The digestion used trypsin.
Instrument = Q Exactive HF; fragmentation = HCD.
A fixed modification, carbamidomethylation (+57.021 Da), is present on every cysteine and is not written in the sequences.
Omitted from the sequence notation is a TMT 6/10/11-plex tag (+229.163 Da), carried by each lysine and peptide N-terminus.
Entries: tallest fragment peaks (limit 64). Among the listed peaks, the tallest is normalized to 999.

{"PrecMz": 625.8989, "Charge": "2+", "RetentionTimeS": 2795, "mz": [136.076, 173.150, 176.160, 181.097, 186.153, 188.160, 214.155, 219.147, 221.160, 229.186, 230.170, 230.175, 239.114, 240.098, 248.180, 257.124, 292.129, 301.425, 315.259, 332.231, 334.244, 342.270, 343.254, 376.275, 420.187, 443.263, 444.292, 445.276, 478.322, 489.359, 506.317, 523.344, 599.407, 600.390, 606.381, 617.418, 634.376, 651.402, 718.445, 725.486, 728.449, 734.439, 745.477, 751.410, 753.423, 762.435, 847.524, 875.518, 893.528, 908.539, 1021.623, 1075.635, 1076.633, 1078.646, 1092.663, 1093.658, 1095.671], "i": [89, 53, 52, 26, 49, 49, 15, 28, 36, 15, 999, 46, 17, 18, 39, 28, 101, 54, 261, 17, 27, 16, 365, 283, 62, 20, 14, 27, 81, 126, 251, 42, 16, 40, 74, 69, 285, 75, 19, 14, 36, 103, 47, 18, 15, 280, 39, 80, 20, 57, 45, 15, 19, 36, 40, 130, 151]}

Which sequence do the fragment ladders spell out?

The precursor's neutral mass is 1249.783 Da, given m/z 625.8989 and charge 2+.

y-ion series, C-terminus onward, starting at 19.018 (water plus a proton):
y1 376.275: +357.257 = K(+229.16)
y2 489.359: +113.084 = L/I
y3 617.418: +128.059 = Q
y 745.477: +128.059 = a gap that fits Q, or A + G (order open)
y 908.539: +163.062 = Y
Last y ion to whole peptide (MH+): 342.25 = L/I with the terminal +229.16

b series, N-terminal residue first, counted from a proton (1.007):
b1 343.254: +342.247 = L/I with the terminal +229.16
b2 506.317: +163.063 = Y
b 634.376: +128.059 = a gap that fits Q, or A + G (order open)
b 762.435: +128.059 = Q
b 875.518: +113.083 = L/I
MH+ - H2O - last b ion: 357.26 = K(+229.16)

Sequence with mass gaps: LY[gap 128.059]QLK. L stands for leucine or isoleucine, which have the same mass.

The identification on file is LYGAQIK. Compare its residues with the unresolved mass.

GA accounts for the 128.059 gap (calc. 128.059).
Its calculated mass is 1249.780 Da, and the precursor gives 1249.783.

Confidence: very strong
Peaks accounted for:
136.076 → Imm-Y
230.170 → intact tag
257.124 → internal GAQ
292.129 → internal YGA
315.259 → a1
343.254 → b1
376.275 → y1
420.187 → internal YGAQ
478.322 → a2
489.359 → y2
506.317 → b2
599.407 → y3-H2O
600.390 → y3-NH3
606.381 → a4
617.418 → y3
634.376 → b4
728.449 → y5-NH3
734.439 → a5
745.477 → y5
762.435 → b5
847.524 → a6
875.518 → b6
908.539 → y6